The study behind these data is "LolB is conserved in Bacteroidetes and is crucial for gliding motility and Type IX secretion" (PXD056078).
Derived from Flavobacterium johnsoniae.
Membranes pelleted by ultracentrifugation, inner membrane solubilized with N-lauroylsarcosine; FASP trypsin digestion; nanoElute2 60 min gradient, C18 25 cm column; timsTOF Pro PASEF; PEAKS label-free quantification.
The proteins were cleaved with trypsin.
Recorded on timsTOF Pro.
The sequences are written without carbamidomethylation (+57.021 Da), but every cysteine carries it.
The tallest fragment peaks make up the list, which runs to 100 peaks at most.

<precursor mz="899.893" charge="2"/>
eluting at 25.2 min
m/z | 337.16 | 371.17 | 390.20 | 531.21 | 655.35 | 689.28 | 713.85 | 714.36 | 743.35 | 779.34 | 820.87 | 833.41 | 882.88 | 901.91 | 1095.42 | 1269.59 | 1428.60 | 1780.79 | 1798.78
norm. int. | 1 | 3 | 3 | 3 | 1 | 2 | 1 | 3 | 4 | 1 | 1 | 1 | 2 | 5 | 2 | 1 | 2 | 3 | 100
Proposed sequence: CPLCGTNYENSIENK
Match confidence: 0.90
Modified residues: only the fixed ones
Monoisotopic mass: 1797.7662 Da
Matched intensity: 83%
Backbone bonds with an ion: 6 of 14
Protein match: Uncharacterized protein (Fjoh_1153, A5FKT6)
Taxon: Flavobacterium johnsoniae
Precursor neutral mass: 1797.771 Da
Assignments:
371.17 → b3
390.20 → y3
531.21 → b4
689.28 → b6
833.41 → y7
1095.42 → b9
1428.60 → y12
1798.78 → prec